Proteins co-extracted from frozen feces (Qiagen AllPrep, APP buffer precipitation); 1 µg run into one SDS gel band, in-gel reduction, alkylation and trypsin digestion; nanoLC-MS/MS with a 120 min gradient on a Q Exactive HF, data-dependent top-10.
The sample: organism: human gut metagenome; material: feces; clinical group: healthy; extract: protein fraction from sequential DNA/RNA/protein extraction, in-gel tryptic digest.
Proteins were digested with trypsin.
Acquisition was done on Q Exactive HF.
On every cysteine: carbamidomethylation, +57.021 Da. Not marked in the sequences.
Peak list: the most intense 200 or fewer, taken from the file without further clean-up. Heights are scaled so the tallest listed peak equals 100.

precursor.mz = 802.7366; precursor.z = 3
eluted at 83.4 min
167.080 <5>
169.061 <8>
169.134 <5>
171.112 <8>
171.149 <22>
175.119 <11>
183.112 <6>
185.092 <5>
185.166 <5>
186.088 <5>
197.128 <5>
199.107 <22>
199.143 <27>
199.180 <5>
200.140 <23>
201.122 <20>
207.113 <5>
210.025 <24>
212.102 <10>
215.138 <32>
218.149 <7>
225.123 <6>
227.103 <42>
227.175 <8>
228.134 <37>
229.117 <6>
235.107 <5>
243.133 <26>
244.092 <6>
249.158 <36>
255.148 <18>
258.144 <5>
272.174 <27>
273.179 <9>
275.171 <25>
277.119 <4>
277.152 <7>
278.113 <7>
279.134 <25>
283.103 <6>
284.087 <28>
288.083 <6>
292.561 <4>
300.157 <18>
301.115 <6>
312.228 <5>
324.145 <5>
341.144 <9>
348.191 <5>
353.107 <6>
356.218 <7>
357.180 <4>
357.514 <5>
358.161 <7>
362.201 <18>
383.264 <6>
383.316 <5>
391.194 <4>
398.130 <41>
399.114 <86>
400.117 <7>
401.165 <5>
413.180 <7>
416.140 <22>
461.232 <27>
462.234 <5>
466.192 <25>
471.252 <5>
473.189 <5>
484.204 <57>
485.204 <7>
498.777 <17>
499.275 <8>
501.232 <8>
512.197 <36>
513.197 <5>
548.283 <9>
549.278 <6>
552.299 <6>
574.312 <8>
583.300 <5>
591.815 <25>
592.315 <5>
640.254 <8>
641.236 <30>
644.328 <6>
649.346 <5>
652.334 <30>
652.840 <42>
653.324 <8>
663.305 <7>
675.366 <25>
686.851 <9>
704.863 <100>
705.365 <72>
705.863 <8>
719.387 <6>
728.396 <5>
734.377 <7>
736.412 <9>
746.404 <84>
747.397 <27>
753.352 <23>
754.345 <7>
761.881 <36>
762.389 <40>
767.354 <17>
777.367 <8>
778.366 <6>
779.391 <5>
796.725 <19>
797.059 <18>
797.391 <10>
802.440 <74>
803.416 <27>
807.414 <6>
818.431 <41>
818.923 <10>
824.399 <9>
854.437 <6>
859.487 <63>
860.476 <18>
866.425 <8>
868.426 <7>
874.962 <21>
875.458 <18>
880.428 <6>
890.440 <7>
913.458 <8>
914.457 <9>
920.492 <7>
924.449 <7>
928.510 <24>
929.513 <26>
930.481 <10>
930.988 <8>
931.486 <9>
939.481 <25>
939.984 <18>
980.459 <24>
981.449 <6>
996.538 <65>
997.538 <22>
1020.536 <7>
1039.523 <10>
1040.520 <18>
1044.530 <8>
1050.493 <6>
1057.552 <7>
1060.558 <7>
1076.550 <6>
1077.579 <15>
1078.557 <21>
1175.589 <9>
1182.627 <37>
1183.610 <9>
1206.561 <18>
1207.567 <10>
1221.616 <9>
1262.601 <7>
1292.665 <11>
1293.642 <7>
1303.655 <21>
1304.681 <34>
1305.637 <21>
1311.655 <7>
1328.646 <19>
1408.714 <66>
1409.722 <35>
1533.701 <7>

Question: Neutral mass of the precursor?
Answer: The value is 2405.188 Da, the product of (m/z − 1.00728) and 3.

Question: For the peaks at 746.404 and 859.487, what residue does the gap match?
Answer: Observed 113.083, residue mass 113.084, matched to leucine or isoleucine (L/I).

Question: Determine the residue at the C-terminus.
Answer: K, lysine.

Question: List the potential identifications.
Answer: QGDDIEILNPEWHIATLGEGAK (high, 99%)

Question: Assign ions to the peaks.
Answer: 218.149 = y2, 275.171 = y3, 461.232 = y5, 574.312 = y6, 675.366 = y7, 746.404 = y8, 859.487 = y9, 996.538 = y10, 498.777 = y10 2+, 1182.627 = y11, 591.815 = y11 2+, 1311.655 = y12, 1408.714 = y13, 704.863 = y13 2+, 761.881 = y14 2+, 818.431 = y15 2+, 874.962 = y16 2+, 939.481 = y17 2+, 186.088 = b2, 301.115 = b3, 416.140 = b4, 866.425 = b15 2+, 200.140 = y2-H2O, 201.122 = y2-NH3, 258.144 = y3-NH3, 728.396 = y8-H2O, 583.300 = y11-NH3 2+, 1293.642 = y12-H2O, 930.481 = y17-H2O 2+, 1044.530 = y19-H2O 2+, 169.061 = b2-NH3, 283.103 = b3-H2O, 284.087 = b3-NH3, 398.130 = b4-H2O, 399.114 = b4-NH3, 512.197 = b5-NH3, 640.254 = b6-H2O, 641.236 = b6-NH3, 753.352 = b7-H2O, 980.459 = b9-H2O, 981.449 = b9-NH3, 1206.561 = b11-H2O, 796.725 = p-H2O 3+, 171.112 = int. LG, 197.128 = int. TL-H2O, 199.107 = int. PE-CO, 199.180 = int. IL-CO, 212.102 = int. NP, 215.138 = int. TL, 225.123 = int. IE-H2O, 227.103 = int. PE, 227.175 = int. IL, 228.134 = int. LN, 229.117 = int. DI, 243.133 = int. IE, 244.092 = int. GEG, 288.083 = int. GDD, 324.145 = int. WH, 341.144 = int. NPE, 356.218 = int. IEI, 358.161 = int. DIE, 401.165 = int. GDDI, 413.180 = int. PEW, 473.189 = int. DDIE, 400.117 = b4-NH3 isotope, 462.234 = y5 isotope, 499.275 = y10 2+ isotope, 513.197 = b5-NH3 isotope, 592.315 = y11 2+ isotope, 705.365 = y13 2+ isotope, 705.863 = y13 2+ 2nd isotope, 762.389 = y14 2+ isotope, 797.059 = p-H2O 3+ isotope, 797.391 = p-H2O 3+ 2nd isotope, 875.458 = y16 2+ isotope, 930.988 = y17-H2O 2+ isotope, 931.486 = y17-H2O 2+ 2nd isotope, 939.984 = y17 2+ isotope, 997.538 = y10 isotope, 1207.567 = b11-H2O isotope, 1409.722 = y13 isotope

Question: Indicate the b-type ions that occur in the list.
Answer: b2, b3, b4 and b15.

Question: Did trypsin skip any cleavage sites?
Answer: Missed cleavages: none.